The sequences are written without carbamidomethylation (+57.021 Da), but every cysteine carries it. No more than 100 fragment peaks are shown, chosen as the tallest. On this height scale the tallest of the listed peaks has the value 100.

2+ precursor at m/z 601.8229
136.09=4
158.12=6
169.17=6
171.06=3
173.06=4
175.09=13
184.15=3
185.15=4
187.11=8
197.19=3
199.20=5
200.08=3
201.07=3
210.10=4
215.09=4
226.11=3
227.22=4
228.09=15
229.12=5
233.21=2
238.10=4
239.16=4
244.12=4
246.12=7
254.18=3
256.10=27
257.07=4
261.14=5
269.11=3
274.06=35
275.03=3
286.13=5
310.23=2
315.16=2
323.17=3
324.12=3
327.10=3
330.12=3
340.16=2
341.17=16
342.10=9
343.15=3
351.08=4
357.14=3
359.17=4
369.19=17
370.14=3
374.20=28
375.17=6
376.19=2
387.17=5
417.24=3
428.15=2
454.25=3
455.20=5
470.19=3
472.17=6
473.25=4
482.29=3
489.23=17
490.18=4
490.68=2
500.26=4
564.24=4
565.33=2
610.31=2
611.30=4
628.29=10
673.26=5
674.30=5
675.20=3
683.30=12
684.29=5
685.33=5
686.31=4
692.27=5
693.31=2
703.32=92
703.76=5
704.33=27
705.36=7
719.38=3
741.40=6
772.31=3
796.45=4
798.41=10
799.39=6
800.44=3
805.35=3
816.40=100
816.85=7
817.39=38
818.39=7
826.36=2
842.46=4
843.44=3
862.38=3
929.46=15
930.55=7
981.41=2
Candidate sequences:
- DGTILTLDAQR (secure, 99%)
Mods: none; Calculated monoisotopic mass: 1201.6303 Da; Share of listed intensity explained: 51%; Cleavages seen: 7 of 10; Protein: Pyruvate kinase (Tery_2926, Q110I2); Position in protein: 567-577; Order not shown by the fragments: D1-G2, T6-L7, A9-Q10
Peak identities:
173.06	b2
175.09	y1
246.12	a3
256.10	b3-H2O
274.06	b3
286.13	y2-NH3
357.14	y3-NH3
359.17	a4
369.19	b4-H2O
370.14	b4-H2O iso1
374.20	y3
375.17	y3 iso1
387.17	b4
482.29	b5-H2O
489.23	y4
490.18	y4 iso1
500.26	b5
685.33	y6-H2O
703.32	y6
798.41	y7-H2O
816.40	y7
929.46	y8
930.55	y8 iso1

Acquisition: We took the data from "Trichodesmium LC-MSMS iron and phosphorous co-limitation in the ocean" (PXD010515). Sample organism: Trichodesmium erythraeum IMS101. The sample: strain: IMS101. Digested with trypsin. MS/MS acquired on Orbitrap Fusion. Fragment m/z values are accurate only to about 0.5.